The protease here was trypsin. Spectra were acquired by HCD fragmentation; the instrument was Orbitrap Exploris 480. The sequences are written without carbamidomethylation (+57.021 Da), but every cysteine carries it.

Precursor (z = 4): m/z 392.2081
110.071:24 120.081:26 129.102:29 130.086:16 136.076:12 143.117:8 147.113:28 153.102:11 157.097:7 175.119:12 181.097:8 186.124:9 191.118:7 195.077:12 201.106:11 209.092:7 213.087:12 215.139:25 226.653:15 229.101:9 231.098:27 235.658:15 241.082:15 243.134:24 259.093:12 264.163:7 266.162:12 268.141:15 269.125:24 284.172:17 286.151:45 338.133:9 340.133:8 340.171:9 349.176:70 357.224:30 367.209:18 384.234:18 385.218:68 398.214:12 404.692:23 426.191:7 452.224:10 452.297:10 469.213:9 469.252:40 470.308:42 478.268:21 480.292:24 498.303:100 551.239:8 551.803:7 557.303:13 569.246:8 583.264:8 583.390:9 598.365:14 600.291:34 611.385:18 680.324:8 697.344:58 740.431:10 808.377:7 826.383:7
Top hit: ERVIIEEPMANHK (0.99)
Calculated mass: 1564.8032 Da; Backbone bonds with an ion: 11 of 12; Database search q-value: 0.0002; Measured neutral mass: 1564.803 Da
Identified fragments: 498.303 = b4+, 349.176 = y6++, 385.218 = b3+, 697.344 = y6+, 286.151 = b2+, 470.308 = a4+, 469.252 = y4+, 600.291 = y5+, 357.224 = a3+, 129.102 = y1-H2O+, 147.113 = y1+, 231.098 = int. EE-CO, 215.139 = int. IE-CO, 110.071 = Imm-H, 269.125 = b2-NH3+, 480.292 = b4-H2O+, 243.134 = int. IE, 404.692 = y7-H2O++, 367.209 = b3-H2O+, 611.385 = b5+, 284.172 = y2+, 130.086 = y1-NH3+, 268.141 = b2-H2O+, 241.082 = int. EE-H2O, 259.093 = int. EE, 266.162 = y2-H2O+, 398.214 = y3+, 201.106 = int. PM-CO, 452.224 = y4-NH3+, 740.431 = b6+, 229.101 = int. PM, 583.390 = a5+, 469.213 = y8-H2O++, 551.239 = int. PMANH, 680.324 = y6-NH3+, 583.264 = y5-NH3+, 826.383 = y7+, 808.377 = y7-H2O+